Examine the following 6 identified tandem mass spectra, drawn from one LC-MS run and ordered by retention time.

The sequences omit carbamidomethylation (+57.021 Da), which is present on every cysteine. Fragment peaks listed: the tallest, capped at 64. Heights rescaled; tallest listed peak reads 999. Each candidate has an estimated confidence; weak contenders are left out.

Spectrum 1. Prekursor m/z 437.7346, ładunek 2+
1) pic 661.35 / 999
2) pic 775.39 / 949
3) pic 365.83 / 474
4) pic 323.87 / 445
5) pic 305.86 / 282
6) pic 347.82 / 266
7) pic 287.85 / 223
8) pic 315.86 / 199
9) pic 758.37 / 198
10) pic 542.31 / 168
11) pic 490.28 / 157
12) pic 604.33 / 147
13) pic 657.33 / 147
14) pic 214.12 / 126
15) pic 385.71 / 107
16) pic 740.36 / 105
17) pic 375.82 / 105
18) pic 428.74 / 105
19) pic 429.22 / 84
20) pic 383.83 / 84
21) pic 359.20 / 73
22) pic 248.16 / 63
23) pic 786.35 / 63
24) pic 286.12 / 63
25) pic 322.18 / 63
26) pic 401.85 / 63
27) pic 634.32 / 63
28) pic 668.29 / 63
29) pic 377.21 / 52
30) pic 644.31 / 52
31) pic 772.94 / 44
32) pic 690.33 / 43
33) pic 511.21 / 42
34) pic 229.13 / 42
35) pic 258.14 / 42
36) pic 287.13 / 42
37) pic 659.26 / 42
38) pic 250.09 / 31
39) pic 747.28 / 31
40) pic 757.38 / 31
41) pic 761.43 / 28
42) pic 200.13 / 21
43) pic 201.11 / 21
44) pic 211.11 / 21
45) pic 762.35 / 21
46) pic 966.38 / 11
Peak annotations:
- b2+, 214.12
- y2+, 248.16
- y3-H2O+, 359.20
- precursor-H2O++, 428.74
- precursor-NH3++, 429.22
- y4+, 490.28
- y5+, 604.33
- y6-NH3+, 644.31
- y6+, 661.35
- y7-H2O+, 757.38
- y7-NH3+, 758.37
- y7+, 775.39
Proposed sequence: VNGNLETK (0.99)
Modifications: none; Theoretical neutral mass: 873.4556 Da; Order not shown by the fragments: L5-E6, T7-K8

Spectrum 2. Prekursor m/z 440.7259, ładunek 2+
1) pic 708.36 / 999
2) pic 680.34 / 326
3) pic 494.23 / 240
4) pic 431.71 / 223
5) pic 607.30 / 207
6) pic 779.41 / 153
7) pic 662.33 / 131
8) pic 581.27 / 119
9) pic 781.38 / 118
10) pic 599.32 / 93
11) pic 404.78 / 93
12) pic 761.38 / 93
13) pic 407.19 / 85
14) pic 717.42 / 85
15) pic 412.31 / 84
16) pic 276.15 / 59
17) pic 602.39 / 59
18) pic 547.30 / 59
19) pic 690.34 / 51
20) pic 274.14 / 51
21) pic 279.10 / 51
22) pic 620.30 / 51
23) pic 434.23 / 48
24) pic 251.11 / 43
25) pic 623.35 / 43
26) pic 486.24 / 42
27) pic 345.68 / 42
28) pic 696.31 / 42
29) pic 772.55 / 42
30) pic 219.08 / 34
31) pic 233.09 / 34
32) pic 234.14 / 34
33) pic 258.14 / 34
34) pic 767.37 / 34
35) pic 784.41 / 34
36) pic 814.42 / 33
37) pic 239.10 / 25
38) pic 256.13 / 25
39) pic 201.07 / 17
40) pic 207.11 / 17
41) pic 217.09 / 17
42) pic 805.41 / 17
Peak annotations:
- internal-SM-H2O, 201.07
- internal-SM, 219.08
- b3-H2O+, 256.13
- b3+, 274.14
- y2+, 276.15
- y6-H2O++, 345.68
- y3+, 407.19
- precursor-H2O++, 431.71
- y4+, 494.23
- y5+, 607.30
- y6-H2O+, 690.34
- y6+, 708.36
- y7-H2O+, 761.38
- y7+, 779.41
Proposed sequence: TATLSMEK (0.99)
Modifications: none; Theoretical neutral mass: 879.4372 Da; Order not shown by the fragments: E7-K8

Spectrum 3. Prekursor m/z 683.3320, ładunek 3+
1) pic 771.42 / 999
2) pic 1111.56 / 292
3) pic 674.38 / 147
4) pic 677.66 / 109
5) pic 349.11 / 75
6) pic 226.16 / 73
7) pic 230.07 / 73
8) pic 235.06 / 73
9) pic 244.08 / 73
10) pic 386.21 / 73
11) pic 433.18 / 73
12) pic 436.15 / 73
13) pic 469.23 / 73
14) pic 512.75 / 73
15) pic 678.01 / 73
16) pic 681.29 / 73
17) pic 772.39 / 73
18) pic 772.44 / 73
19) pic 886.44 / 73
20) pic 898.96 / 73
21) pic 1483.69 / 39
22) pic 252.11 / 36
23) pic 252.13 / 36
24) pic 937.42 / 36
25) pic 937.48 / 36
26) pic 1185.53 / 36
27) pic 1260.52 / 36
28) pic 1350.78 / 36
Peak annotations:
- internal-KP, 226.16
- b2+, 252.11
- y7++, 386.21
- b4-NH3+, 436.15
- b8++, 469.23
- y6+, 674.38
- precursor-NH3+++, 677.66
- b6+, 681.29
- y7+, 771.42
- y8+, 886.44
- y16++, 898.96
- y10+, 1111.56
Proposed sequence: NHNSIDQKPQDPPAFSPR (0.90)
Modifications: none; Theoretical neutral mass: 2046.9872 Da; Order not shown by the fragments: N1-H2, N3-D6, Q7-K8, P9-Q10, P13-R18

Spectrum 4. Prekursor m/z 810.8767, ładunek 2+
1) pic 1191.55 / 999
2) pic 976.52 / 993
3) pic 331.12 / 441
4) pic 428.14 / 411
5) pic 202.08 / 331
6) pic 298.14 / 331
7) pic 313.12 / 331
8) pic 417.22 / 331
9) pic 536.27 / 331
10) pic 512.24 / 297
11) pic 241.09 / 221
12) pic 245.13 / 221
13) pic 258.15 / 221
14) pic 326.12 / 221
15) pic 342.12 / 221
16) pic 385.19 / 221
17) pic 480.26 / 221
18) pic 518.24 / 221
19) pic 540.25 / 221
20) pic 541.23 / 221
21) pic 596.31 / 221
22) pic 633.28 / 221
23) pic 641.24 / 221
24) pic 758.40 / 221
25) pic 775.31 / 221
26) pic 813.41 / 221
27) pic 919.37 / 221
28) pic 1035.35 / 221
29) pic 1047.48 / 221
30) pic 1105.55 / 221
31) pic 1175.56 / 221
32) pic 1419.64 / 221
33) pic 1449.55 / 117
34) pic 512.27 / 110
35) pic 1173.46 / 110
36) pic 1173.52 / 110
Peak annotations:
- b2+, 202.08
- b3-H2O+, 313.12
- internal-PVEAD, 512.24
- y4+, 536.27
- y5-H2O+, 633.28
- y9+, 1047.48
- y11-H2O+, 1173.52
- y11+, 1191.55
- y13+, 1419.64
Proposed sequence: NSEVSGPVEADPEYK (0.90)
Modifications: none; Theoretical neutral mass: 1619.7315 Da; Order not shown by the fragments: N1-S2, E3-V4, S5-G6, P7-D11, P12-K15

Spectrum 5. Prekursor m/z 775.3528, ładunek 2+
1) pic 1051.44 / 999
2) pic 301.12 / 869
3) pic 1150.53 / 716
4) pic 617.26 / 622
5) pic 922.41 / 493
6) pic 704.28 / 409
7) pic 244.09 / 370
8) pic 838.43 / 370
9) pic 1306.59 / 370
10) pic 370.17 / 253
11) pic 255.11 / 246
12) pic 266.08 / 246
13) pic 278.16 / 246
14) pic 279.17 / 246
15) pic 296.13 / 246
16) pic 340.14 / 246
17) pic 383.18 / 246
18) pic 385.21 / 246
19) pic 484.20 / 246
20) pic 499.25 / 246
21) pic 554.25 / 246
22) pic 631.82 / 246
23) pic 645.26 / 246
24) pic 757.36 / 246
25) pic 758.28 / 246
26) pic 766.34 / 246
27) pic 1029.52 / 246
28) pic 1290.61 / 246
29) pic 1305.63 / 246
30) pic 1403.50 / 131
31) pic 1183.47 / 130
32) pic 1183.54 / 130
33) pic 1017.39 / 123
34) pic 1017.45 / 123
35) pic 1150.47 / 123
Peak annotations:
- b2+, 244.09
- b3+, 301.12
- b5+, 499.25
- b7-H2O+, 757.36
- precursor-H2O++, 766.34
- y8+, 922.41
- y9+, 1051.44
- y10+, 1150.53
- y12+, 1306.59
Proposed sequence: NEGVVEFASHSDMK (0.90)
Modifications: none; Theoretical neutral mass: 1548.6879 Da; Order not shown by the fragments: N1-E2, F7-K14

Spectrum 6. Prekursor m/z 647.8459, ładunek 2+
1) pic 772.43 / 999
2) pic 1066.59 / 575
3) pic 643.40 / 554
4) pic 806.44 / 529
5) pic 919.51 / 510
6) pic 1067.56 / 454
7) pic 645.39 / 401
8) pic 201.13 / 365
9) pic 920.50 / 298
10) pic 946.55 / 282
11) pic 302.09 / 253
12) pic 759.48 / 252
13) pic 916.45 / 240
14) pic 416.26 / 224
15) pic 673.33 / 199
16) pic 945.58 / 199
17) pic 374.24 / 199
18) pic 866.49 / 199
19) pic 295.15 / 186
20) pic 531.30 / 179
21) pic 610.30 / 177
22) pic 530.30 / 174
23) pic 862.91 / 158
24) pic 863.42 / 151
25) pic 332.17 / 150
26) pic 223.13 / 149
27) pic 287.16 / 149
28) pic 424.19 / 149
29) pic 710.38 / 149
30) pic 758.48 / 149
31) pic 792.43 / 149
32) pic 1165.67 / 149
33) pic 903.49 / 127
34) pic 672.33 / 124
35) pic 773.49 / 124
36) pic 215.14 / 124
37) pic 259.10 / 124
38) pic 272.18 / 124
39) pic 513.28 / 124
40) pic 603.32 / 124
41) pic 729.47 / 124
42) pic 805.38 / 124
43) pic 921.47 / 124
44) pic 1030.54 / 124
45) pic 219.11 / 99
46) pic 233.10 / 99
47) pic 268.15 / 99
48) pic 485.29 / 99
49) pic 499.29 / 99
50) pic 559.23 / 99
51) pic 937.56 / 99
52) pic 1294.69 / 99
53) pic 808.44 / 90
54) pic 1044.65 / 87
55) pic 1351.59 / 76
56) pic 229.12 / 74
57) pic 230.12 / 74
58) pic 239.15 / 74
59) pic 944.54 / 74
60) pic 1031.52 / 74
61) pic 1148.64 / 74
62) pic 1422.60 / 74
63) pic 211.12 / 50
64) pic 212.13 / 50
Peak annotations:
- a2+, 201.13
- b2+, 229.12
- y4+, 416.26
- internal-FFE, 424.19
- y5-NH3+, 513.28
- y5+, 530.30
- y6+, 643.40
- y7+, 772.43
- y8+, 919.51
- y9+, 1066.59
- y10-NH3+, 1148.64
- precursor+, 1294.69
Proposed sequence: EVFFELNGALR (0.99)
Modifications: none; Theoretical neutral mass: 1293.6717 Da; Order not shown by the fragments: E1-V2, G8-R11

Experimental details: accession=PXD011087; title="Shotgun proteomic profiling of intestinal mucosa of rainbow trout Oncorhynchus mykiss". Species sampled: Oncorhynchus mykiss. Digestion enzyme: trypsin. Data were collected on TripleTOF 5600.